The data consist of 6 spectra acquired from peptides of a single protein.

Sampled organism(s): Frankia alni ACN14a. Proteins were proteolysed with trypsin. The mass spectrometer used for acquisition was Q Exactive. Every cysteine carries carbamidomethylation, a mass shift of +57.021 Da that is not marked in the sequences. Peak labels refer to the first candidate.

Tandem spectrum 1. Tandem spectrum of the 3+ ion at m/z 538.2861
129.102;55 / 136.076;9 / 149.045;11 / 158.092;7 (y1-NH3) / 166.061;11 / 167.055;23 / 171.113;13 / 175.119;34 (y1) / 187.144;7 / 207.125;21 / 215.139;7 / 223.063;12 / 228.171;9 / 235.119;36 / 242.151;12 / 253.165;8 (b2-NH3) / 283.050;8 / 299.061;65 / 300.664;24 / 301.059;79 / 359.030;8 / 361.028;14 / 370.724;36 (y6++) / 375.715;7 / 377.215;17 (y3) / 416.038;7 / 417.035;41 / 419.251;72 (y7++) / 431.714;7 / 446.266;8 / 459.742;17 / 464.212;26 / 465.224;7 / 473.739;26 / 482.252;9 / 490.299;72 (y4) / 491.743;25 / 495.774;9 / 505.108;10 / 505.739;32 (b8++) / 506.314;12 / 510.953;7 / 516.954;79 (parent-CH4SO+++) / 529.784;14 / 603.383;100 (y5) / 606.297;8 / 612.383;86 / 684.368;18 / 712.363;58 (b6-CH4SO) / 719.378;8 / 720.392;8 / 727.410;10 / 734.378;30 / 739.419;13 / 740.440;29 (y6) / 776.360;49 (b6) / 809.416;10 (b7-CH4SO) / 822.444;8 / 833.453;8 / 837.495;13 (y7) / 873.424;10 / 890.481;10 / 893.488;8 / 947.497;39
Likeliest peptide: LRM(ox)ETEPHLLTTR
Estimated probability: 99%

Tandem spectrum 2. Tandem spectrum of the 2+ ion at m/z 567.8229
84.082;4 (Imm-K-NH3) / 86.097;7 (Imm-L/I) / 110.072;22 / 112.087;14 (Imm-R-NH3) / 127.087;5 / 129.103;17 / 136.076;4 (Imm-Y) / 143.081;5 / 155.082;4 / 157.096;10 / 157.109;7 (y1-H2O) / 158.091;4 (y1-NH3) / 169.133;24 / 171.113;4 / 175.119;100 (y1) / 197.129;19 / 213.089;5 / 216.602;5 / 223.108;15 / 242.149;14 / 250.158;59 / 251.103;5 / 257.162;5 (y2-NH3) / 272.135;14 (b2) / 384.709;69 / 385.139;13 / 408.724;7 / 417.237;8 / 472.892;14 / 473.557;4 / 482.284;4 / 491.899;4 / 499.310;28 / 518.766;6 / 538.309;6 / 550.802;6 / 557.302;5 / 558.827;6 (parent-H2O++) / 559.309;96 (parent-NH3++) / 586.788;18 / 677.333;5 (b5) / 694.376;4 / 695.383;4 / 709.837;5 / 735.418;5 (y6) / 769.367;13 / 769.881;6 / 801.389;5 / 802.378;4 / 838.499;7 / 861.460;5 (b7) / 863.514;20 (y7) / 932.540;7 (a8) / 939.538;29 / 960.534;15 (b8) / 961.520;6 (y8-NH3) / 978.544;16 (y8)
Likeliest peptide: RDKYNALVR
Estimated probability: 99%

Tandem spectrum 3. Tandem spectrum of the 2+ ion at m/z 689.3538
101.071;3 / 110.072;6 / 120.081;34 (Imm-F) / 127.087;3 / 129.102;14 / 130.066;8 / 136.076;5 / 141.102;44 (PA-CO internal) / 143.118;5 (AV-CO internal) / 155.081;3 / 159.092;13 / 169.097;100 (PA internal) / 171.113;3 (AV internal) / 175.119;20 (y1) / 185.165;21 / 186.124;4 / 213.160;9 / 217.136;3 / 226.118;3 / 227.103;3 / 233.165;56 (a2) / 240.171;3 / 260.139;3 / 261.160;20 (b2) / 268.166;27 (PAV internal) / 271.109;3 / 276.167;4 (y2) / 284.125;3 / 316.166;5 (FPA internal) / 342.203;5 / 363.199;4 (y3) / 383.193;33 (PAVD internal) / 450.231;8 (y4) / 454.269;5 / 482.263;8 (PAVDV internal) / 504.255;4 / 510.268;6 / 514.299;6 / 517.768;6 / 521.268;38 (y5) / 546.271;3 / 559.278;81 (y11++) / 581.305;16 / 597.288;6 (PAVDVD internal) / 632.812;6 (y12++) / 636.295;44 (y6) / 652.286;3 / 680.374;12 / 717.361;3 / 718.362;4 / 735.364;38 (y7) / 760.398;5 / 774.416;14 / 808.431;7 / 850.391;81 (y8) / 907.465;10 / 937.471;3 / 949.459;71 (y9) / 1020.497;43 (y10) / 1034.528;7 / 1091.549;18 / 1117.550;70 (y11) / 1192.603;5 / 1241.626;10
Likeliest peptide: IFPAVDVDASSTR
Estimated probability: 99%
Likely interfering peptide: LVELLKQPQNQPYPIER (3+), giving b2 213.160, b3 342.203, y4 514.299, y6 774.416, y10 1241.626

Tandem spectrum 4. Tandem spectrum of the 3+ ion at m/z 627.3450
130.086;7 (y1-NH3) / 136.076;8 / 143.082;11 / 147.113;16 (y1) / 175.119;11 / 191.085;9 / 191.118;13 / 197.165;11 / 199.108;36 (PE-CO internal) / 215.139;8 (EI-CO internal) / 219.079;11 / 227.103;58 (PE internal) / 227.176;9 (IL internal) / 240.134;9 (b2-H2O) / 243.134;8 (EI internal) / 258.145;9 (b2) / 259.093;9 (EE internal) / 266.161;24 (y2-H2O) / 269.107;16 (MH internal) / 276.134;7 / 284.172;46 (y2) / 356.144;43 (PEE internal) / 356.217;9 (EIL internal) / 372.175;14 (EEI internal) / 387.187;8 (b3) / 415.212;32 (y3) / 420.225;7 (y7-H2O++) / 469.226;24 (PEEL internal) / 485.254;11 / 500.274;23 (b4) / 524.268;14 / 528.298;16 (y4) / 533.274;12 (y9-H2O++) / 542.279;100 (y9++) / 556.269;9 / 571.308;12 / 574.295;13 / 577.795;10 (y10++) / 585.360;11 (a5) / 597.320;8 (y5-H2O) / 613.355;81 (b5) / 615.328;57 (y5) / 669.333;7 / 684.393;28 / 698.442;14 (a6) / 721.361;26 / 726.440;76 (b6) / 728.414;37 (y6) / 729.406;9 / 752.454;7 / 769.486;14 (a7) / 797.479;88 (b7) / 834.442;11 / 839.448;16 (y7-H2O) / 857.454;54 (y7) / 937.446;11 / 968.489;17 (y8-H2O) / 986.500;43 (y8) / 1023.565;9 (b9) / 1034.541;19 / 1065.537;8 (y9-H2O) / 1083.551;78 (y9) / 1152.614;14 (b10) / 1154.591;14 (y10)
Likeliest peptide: KEEILLAPEELSIMHK
Estimated probability: 99%

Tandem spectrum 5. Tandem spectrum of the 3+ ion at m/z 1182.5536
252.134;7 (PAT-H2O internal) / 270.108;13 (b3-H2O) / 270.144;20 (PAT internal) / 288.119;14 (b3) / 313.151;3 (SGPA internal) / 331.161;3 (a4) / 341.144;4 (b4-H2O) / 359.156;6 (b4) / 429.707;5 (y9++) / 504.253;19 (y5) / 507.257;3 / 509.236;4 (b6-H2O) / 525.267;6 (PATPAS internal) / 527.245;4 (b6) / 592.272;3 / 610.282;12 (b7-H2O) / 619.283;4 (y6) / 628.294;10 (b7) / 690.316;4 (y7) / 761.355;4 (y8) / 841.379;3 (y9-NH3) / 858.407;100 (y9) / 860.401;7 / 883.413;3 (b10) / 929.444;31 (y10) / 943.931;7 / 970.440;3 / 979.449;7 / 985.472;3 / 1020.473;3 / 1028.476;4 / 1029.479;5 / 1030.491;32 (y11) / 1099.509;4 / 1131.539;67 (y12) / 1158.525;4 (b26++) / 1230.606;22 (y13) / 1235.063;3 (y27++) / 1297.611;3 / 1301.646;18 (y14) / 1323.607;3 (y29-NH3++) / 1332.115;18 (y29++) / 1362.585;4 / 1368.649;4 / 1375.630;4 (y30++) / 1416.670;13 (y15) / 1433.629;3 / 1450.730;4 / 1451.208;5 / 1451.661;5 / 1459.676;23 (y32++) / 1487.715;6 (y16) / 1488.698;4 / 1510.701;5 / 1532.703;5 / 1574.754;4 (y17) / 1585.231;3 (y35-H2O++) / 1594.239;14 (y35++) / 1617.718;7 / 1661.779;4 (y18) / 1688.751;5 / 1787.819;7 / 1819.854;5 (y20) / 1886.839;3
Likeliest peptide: ESAAPATPASPPHESGPAAGTSSADAVTTAPAADNGSAR
Estimated probability: 99%

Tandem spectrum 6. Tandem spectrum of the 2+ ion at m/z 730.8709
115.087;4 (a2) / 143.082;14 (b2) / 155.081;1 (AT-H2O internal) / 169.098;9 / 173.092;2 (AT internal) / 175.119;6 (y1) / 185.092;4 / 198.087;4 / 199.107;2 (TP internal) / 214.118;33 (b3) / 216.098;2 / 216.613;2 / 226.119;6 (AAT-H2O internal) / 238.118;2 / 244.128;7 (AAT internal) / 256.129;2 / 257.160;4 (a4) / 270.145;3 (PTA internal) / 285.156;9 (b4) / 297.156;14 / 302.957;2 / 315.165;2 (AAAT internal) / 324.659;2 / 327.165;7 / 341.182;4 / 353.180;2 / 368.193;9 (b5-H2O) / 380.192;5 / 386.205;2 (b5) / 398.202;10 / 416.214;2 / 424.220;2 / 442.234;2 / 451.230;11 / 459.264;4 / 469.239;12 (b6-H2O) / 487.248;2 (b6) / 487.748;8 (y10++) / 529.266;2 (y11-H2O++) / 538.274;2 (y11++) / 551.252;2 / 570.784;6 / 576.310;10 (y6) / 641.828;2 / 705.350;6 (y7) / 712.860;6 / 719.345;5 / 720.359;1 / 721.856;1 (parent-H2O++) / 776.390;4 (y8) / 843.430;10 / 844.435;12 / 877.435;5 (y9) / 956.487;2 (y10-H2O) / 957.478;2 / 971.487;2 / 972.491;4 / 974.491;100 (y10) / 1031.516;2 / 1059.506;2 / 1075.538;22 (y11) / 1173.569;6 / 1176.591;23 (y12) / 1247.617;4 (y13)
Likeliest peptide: AAAATTPTAEGATATR
Estimated probability: 99%

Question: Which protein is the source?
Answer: Transcription termination factor Rho (rho, Q0RD98).

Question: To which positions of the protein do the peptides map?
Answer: ESAAPATPASPPHESGPAAGTSSADAVTTAPAADNGSAR (5-43), AAAATTPTAEGATATR (50-65), RDKYNALVR (477-485), LRMETEPHLLTTR (515-527), IFPAVDVDASSTR (721-733), KEEILLAPEELSIMHK (734-749).

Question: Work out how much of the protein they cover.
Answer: 106 of 791 residues covered (13%).